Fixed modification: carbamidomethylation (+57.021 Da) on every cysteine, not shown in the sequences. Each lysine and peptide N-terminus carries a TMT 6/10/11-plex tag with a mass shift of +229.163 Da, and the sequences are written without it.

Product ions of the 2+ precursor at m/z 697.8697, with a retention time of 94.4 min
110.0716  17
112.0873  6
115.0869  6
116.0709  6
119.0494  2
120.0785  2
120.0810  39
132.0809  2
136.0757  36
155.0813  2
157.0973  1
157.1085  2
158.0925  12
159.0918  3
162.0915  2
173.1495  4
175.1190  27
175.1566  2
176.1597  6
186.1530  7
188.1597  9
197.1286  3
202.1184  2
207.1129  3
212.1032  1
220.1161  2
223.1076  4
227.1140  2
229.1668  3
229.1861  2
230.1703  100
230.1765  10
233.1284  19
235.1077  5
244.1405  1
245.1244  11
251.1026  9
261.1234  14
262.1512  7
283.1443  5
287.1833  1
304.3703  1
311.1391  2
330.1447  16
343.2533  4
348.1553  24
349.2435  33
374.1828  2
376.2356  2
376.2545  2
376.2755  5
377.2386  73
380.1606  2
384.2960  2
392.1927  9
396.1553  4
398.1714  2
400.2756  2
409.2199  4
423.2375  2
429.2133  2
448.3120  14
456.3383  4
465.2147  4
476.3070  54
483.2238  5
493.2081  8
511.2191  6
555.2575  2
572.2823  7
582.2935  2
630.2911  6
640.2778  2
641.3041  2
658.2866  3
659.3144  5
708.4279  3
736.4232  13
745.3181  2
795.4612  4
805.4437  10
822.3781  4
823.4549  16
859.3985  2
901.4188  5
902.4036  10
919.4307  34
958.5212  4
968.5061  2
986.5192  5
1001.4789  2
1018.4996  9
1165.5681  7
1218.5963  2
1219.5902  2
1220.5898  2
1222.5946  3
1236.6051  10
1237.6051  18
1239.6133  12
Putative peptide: FVPYSYFSR
Reliability: 99%
Modified residues: only the fixed ones
Formula: C66[13C]4H96N13[15N]O16
Calculated mass: 1393.7233 Da
Precursor error: +1.1 ppm
Explained intensity: 77%
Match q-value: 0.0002
Source protein: Oxysterol-binding protein 1 (OSBP, P22059)
Protein's organism: Homo sapiens
Residues whose order the peaks leave open: none
Fragment annotation:
- y1, 175.1190
- y2, 262.1512
- y3, 409.2199
- y4, 572.2823
- y5, 659.3144
- y6, 822.3781
- y7, 919.4307
- y8, 1018.4996
- b1, 377.2386
- b2, 476.3070
- b4, 736.4232
- b5, 823.4549
- b6, 986.5192
- y1-H2O, 157.1085
- y1-NH3, 158.0925
- y2-H2O, 244.1405
- y2-NH3, 245.1244
- y3-NH3, 392.1927
- y4-NH3, 555.2575
- y5-H2O, 641.3041
- y7-H2O, 901.4188
- y7-NH3, 902.4036
- y8-NH3, 1001.4789
- b5-H2O, 805.4437
- b6-H2O, 968.5061
- a1, 349.2435
- a2, 448.3120
- a4, 708.4279
- a5, 795.4612
- a6, 958.5212
- int(VP), 197.1286
- int(FS-CO), 207.1129
- int(YS-CO), 223.1076
- int(PY-CO), 233.1284
- int(FS), 235.1077
- int(YS), 251.1026
- int(PY), 261.1234
- int(YF-CO), 283.1443
- int(YF), 311.1391
- int(PYS-H2O), 330.1447
- int(PYS), 348.1553
- int(SYF-H2O), 380.1606
- int(SYF), 398.1714
- int(PYSY), 511.2191
- int(PYSYF), 658.2866
- int(PYSYFS), 745.3181
- R-NH3 immonium, 112.0873
- F immonium, 120.0810
- Y immonium, 136.0757
- cleaved tag, 230.1703

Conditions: The sample is from Homo sapiens. Conditions of this sample: run type: fraction series; material: cells; fraction: 7. Cleaved with trypsin. MS/MS on Q Exactive HF, fragmentation by HCD.